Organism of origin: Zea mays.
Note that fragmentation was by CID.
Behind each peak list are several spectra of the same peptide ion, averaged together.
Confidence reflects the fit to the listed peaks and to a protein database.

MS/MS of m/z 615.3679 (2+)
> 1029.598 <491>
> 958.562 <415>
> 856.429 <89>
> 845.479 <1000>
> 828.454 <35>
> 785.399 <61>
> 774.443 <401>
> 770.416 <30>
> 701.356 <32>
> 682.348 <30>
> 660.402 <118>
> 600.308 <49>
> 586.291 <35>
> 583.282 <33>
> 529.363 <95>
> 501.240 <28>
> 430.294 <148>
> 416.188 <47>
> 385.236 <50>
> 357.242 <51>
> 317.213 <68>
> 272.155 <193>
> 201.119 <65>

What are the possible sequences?
SLAIANMVLGLK
Estimated confidence: 0.99

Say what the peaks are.
201.119: b(2)
272.155: b(3)
317.213: y(3)
357.242: a(4)
385.236: b(4)
416.188: ANMV internal
430.294: y(4)
529.363: y(5)
660.402: y(6)
701.356: b(7)
774.443: y(7)
828.454: y(8)-17
845.479: y(8)
958.562: y(9)
1029.598: y(10)